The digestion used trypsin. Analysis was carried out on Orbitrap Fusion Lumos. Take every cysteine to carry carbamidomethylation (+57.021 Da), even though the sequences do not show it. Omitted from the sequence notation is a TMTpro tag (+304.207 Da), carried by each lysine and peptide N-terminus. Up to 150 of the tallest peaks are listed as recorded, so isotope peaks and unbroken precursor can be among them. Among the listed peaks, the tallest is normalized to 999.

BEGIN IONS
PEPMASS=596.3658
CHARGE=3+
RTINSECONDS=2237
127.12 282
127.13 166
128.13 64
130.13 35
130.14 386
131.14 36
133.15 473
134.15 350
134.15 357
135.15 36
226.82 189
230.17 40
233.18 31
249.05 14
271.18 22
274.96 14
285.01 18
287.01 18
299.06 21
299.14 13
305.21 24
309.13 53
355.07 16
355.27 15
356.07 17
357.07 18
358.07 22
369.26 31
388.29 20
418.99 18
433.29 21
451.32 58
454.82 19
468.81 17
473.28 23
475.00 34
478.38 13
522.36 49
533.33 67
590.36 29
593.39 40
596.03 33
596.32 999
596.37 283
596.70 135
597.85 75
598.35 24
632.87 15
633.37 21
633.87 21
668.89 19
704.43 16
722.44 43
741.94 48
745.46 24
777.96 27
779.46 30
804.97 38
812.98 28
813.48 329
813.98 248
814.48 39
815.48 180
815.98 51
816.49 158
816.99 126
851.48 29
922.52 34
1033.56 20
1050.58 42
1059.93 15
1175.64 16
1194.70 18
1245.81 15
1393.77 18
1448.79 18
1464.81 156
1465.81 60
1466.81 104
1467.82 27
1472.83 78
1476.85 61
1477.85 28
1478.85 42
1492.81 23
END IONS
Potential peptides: {"KQAEEAAK": 0.99}
Share of listed intensity explained: 46% | Bond coverage: 7 of 7 | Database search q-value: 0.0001 | Precursor neutral mass: 1786.076 Da | Order not fixed by the main ion series: none
Explained peaks: 127.12 -> reporter ion, 127.13 -> reporter ion, 128.13 -> reporter ion, 130.13 -> reporter ion, 130.14 -> reporter ion, 131.14 -> reporter ion, 133.15 -> reporter ion, 134.15 -> reporter ion, 134.15 -> reporter ion, 135.15 -> reporter ion, 305.21 -> cleaved tag, 369.26 -> b1^2, 433.29 -> b2^2, 451.32 -> y1, 468.81 -> b3^2, 522.36 -> y2, 533.33 -> b4^2, 590.36 -> precursor-H2O^3, 593.39 -> y3, 596.37 -> precursor^3, 596.70 -> precursor^3 M+1, 633.37 -> b6^2, 633.87 -> b6^2 M+1, 668.89 -> b7^2, 704.43 -> y4-H2O, 722.44 -> y4, 851.48 -> y5, 922.52 -> y6, 1033.56 -> y7-NH3, 1050.58 -> y7, 1194.70 -> b5